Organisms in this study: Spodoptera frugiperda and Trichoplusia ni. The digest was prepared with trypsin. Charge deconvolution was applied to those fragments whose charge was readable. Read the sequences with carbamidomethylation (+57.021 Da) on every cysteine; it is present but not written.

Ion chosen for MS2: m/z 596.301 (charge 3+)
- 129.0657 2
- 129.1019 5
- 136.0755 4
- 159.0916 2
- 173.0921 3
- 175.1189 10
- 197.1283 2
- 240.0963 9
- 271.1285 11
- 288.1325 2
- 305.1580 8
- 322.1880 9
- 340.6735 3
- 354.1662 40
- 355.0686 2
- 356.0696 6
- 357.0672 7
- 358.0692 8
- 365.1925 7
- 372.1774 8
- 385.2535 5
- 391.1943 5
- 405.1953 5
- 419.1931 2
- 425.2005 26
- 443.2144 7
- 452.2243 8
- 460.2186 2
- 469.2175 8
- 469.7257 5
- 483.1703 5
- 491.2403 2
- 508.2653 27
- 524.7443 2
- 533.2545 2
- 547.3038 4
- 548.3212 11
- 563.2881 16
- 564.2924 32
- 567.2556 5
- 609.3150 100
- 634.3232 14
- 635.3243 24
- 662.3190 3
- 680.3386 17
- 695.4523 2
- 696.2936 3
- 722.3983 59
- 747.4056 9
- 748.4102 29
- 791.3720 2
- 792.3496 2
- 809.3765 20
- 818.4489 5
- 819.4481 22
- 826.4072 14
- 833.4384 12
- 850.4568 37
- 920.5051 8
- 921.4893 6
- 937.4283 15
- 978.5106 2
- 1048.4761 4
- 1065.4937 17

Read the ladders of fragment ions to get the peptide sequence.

Neutral precursor mass: 1785.881 Da, from m/z 596.301 at charge 3+.

For the y series, read from the C-terminus and start from water plus a proton (19.018):
y1 175.1189: +156.1011 = R
y2 322.1880: +147.0691 = F
y3 508.2653: +186.0773 = W
y4 609.3150: +101.0497 = T
y5 722.3983: +113.0833 = L/I
y6 850.4568: +128.0585 = Q
y7 978.5106: +128.0538 = Q
Last y -> MH+ (whole peptide): 808.38 = an unread stretch

b-ion series, N-terminus onward, starting at 1.007 (a proton):
b(n) 365.1925: +364.1852 = an unread stretch
b(n) 452.2243: +87.0318 = S
b(n) 680.3386: +228.1143 = possibly D + L/I, or E + V (order not shown)
b(n) 809.3765: +129.0379 = E
b(n) 937.4283: +128.0518 = Q
b(n) 1065.4937: +128.0654 = Q

So far the sequence reads <364.1852>S<228.1143>EQQLTWFR, with masses in place of the unread parts. L is written for L/I.

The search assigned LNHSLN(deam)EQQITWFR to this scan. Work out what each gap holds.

364.1852 = LNH (calculated 364.186)
228.1143 = LN(deam) (calculated 228.111)
Total: 1785.880 Da calculated, 1785.881 Da from the precursor.

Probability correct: 98%
Fragment assignments: 159.0916 [imm. W] | 175.1189 [y1] | 288.1325 [int TW] | 305.1580 [y4++] | 322.1880 [y2] | 340.6735 [b6++] | 365.1925 [b3] | 405.1953 [b7++] | 452.2243 [b4] | 460.2186 [b8-H2O++] | 469.2175 [b8++] | 491.2403 [y3-NH3] | 508.2653 [y3] | 524.7443 [b9-NH3++] | 533.2545 [b9++] | 547.3038 [b5-H2O] | 609.3150 [y4] | 662.3190 [b6-H2O] | 680.3386 [b6] | 722.3983 [y5] | 791.3720 [b7-H2O] | 792.3496 [b7-NH3] | 809.3765 [b7] | 833.4384 [y6-NH3] | 850.4568 [y6] | 937.4283 [b8] | 978.5106 [y7] | 1048.4761 [b9-NH3] | 1065.4937 [b9]